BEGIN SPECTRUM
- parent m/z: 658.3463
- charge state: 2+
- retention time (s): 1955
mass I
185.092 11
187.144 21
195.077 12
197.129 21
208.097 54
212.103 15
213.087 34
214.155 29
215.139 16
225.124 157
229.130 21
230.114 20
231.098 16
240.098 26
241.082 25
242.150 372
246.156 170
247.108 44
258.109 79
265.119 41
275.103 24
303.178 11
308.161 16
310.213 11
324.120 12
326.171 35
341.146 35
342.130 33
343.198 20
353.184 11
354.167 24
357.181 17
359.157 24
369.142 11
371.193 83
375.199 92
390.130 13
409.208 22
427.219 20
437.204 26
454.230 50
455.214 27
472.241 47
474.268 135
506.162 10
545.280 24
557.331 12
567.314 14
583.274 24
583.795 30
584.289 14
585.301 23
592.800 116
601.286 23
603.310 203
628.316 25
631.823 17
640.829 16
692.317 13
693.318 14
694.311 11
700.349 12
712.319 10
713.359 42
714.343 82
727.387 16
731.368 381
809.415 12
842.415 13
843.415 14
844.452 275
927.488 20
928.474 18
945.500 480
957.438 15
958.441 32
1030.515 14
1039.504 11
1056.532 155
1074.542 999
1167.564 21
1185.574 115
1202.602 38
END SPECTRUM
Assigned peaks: y2 +AR = 246.156, y3 +E = 375.199, y4 +V = 474.268, y5 +E = 603.310, y6 +Q = 731.368, y7 +L = 844.452, y8 +T = 945.500, y9 +E = 1074.542, y10 +Q = 1202.602, b2 +LQ = 242.150, b3 +E = 371.193, b4 +T = 472.241, y2-NH3 = 229.130, y5-H2O = 585.301, y6-H2O = 713.359, y6-NH3 = 714.343, y6-H2O++ = 357.181, y8-H2O = 927.488, y8-NH3 = 928.474, y9-H2O = 1056.532, y10-NH3 = 1185.574, y10-H2O++ = 592.800, b2-NH3 = 225.124, b3-H2O = 353.184, b3-NH3 = 354.167, b4-H2O = 454.230, b4-NH3 = 455.214, b5-H2O = 567.314, a2 = 214.155, a3 = 343.198, int. TL-CO = 187.144, int. TL-H2O = 197.129, int. ET-H2O = 213.087, int. TL = 215.139, int. QE-CO = 230.114, int. ET = 231.098, int. QE-H2O = 240.098, int. QE = 258.109, int. QET-H2O = 341.146, int. QET = 359.157
Likeliest peptide: LQETLQEVEAR (prob. 0.99)
Mods: none; Theoretical neutral mass: 1314.6779 Da; Mass error: +0.1 ppm; From protein: Exonuclease SbcC (sbcC, Q8KDA7); Taxon: Chlorobaculum tepidum; Precursor neutral mass: 1314.678 Da; Stretches of unproven order: A10-R11

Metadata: The sample material stems from Chlorobaculum tepidum TLS. Protease: trypsin. Fragmented using HCD.